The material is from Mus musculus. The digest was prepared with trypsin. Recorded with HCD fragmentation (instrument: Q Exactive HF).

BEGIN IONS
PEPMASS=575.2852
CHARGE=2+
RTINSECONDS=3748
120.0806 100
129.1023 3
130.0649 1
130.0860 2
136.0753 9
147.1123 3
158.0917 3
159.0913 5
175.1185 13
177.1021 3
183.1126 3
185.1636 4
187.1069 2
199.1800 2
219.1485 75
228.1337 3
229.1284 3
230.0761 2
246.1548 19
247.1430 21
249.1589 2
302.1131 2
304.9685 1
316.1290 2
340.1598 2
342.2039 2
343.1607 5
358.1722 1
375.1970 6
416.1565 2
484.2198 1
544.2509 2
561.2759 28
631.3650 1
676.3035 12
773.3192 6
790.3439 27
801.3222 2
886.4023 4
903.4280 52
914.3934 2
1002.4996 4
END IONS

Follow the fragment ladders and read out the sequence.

The precursor m/z of 575.2852 at charge 2+ translates to a neutral mass of 1148.556 Da.

The y-ion series, read from the C-terminus, with a start of 19.018 (water plus a proton):
y1 175.1185: +156.1007 = R
y2 246.1548: +71.0363 = A
y3 375.1970: +129.0422 = E
y4 561.2759: +186.0789 = W
y5 676.3035: +115.0276 = D
y6 790.3439: +114.0404 = N
y7 903.4280: +113.0841 = L/I
y8 1002.4996: +99.0716 = V
Gap from the last y ion to MH+: 147.06 = F

The peptide matched here is FVLNDWEAR; its mass is calculated as 1148.561 Da. The masses do not tell L from I, so that choice is not read from the ladders.

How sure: high
Identified fragments: 175.1185 (y1), 246.1548 (y2), 375.1970 (y3), 561.2759 (y4), 676.3035 (y5), 790.3439 (y6), 903.4280 (y7), 1002.4996 (y8), 247.1430 (b2), 158.0917 (y1-NH3), 229.1284 (y2-NH3), 358.1722 (y3-NH3), 544.2509 (y4-NH3), 773.3192 (y6-NH3), 886.4023 (b7-H2O), 219.1485 (a2), 228.1337 (int. LN), 230.0761 (int. ND), 302.1131 (int. DW), 316.1290 (int. WE), 343.1607 (int. LND), 416.1565 (int. NDW), 120.0806 (imm. F), 159.0913 (imm. W)